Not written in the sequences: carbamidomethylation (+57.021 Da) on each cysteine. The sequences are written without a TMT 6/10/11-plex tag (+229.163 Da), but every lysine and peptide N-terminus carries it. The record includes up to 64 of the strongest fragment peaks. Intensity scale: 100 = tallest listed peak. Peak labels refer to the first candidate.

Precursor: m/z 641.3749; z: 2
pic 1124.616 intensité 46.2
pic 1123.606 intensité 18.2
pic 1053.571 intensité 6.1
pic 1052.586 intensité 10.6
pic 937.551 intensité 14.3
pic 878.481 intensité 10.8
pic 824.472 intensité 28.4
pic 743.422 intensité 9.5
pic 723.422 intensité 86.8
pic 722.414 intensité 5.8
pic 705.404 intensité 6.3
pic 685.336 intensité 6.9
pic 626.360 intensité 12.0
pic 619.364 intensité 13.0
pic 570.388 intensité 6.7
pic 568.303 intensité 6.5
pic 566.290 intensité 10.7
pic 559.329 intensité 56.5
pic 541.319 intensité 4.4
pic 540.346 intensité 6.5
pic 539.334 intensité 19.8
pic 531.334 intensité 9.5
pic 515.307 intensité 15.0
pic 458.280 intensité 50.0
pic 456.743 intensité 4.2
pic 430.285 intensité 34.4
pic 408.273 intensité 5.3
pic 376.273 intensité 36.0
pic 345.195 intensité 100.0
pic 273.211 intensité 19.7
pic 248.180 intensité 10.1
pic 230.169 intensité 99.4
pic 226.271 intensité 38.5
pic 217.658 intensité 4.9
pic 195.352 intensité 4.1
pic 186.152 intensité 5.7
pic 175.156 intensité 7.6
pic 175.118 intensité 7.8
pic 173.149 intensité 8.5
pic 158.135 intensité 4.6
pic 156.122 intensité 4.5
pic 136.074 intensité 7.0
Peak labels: b1 at 345.195, tag ion at 230.169, y4 at 723.422, b3 at 559.329, b2 at 458.280, y1 at 376.273, a2 at 430.285, y5 at 824.472, y2 at 539.334, y6 at 937.551, y3 at 626.360, a3 at 531.334, b5 at 743.422, imm. Y at 136.074, y4-H2O at 705.404, b3-H2O at 541.319
Best hit: DITPSYK - 99%
Molecular formula: C53[13C]8H98N10[15N]2O17; Calculated mass: 1280.7382 Da; Matched intensity: 67%; Bonds covered: 6 of 6; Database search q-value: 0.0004; Taxon: Homo sapiens; Neutral mass: 1280.735 Da

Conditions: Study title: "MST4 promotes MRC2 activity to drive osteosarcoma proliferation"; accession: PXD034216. Sample organism: Homo sapiens. Sample details: strain: SaOS-2; material: osteosarcoma cells; tmt mix: MST4 overexpression and empty vector control, three replicates each. Peptides were generated by digestion with trypsin. Acquisition: HCD on Orbitrap Fusion.